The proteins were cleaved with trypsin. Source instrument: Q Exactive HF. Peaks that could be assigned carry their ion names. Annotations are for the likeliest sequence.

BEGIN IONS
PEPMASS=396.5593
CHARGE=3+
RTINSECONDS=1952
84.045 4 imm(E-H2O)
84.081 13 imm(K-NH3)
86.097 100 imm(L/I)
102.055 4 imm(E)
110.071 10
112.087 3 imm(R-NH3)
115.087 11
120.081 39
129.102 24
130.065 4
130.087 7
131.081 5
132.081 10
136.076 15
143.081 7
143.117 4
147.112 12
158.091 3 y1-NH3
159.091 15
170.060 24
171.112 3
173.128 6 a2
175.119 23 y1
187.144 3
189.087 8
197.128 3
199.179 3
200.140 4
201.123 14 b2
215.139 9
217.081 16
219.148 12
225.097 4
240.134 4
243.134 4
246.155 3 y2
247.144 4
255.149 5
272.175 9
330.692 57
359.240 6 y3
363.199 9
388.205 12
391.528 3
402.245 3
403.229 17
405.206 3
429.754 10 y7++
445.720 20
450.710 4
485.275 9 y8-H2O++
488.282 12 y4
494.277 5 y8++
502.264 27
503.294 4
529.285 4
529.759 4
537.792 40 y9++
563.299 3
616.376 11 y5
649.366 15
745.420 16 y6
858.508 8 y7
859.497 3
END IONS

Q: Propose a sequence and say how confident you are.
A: ISEIEKEIAR (prob. 99%)

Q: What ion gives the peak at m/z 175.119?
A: Peak m/z 175.119 -> y1: the last residue (R), charge 1+.